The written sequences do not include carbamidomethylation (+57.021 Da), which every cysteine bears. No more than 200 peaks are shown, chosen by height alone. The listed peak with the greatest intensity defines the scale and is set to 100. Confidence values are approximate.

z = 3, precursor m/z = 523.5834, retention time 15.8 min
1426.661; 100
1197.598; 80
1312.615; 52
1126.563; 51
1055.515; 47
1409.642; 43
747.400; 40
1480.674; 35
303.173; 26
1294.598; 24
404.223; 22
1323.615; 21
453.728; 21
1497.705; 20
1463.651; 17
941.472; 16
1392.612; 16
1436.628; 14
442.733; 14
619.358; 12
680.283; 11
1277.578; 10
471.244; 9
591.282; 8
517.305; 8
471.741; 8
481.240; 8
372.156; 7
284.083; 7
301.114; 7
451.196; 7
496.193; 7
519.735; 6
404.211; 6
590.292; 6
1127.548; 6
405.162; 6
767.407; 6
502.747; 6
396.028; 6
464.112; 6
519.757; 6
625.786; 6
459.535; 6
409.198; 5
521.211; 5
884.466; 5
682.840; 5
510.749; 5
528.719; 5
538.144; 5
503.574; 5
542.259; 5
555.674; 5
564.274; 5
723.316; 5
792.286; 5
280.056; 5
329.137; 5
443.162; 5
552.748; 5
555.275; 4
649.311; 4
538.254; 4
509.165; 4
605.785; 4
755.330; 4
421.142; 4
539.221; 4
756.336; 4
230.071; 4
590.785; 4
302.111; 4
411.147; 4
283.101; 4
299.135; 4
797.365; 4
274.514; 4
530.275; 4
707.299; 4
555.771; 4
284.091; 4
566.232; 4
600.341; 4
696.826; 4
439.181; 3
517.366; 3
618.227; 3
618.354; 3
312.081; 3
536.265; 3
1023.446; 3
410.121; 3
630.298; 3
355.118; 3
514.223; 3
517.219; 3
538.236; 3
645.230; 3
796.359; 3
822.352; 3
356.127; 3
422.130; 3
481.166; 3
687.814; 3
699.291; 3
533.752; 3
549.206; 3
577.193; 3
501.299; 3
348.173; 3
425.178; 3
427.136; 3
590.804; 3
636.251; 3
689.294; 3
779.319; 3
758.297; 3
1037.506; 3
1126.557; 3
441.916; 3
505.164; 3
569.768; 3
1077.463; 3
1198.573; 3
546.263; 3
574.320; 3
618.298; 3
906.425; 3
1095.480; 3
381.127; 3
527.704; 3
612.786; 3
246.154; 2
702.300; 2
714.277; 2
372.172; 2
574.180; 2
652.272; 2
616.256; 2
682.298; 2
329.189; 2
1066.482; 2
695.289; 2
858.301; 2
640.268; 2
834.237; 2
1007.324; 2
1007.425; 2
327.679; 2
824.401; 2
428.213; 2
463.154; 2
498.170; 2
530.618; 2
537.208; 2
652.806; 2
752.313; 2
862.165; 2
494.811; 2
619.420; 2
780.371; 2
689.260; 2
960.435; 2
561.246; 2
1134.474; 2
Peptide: AANDAANGHETLTGAR
Confidence in the match: 0.99
Molecular formula: C62H101N23O25
Precursor mass error: -3.5 ppm
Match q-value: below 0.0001
Protein's organism: Caulobacter vibrioides
Precursor neutral mass: 1567.728 Da
Residues the ladder does not order: A15-R16
Matched peaks: y14 = 1426.661, y12 = 1197.598, y13 = 1312.615, y11 = 1126.563, y10 = 1055.515, y14-NH3 = 1409.642, y7 = 747.400, y15-NH3 = 1480.674, y3 = 303.173, y13-H2O = 1294.598, y4 = 404.223, b14 = 1323.615, y15 = 1497.705, y9 = 941.472, y8²⁺ = 442.733, y9²⁺ = 471.244, y5 = 517.305, y9²⁺ iso1 = 471.741, int. HETL = 481.240, b4 = 372.156, int. AND = 301.114, y12-H2O²⁺ = 590.292, y10-NH3²⁺ = 519.757, y8 = 884.466, y11-NH3²⁺ = 555.275, y12-NH3²⁺ = 590.785, y11-NH3²⁺ iso1 = 555.771, y6-H2O = 600.341, y6 = 618.354, b4-NH3 = 355.118, b6 = 514.223, b9 = 822.352, b5-H2O = 425.178, b15-NH3²⁺ = 689.294, y10-H2O = 1037.506, y2 = 246.154

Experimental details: The origin of the sample is Caulobacter vibrioides NA1000. The sample: strain: NA1000; medium: PYE. For digestion, trypsin was used. Mass spectrometer used: timsTOF Pro.